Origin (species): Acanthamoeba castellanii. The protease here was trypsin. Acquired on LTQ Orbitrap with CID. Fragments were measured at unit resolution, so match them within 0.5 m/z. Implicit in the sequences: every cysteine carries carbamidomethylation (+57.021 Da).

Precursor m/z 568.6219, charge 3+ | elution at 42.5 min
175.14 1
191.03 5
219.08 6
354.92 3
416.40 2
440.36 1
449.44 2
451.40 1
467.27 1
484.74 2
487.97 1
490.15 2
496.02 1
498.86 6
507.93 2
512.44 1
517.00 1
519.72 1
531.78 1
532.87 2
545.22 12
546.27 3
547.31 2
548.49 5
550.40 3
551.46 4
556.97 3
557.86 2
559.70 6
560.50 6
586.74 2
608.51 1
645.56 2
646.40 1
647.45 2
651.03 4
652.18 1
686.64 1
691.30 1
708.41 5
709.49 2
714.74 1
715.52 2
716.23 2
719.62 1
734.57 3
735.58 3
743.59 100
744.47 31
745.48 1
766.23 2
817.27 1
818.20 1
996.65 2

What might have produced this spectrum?
AFGGAEHLNVYELQR
ID confidence: almost certain
Also possible: n/a

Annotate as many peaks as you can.
191.03: a2
219.08: b2
354.92: y5^2
416.40: y3
498.86: b10^2
545.22: y4 or y14^3
651.03: y10^2
708.41: y5
709.49: y5 iso1
734.57: y13-18^2
743.59: y13^2
996.65: b10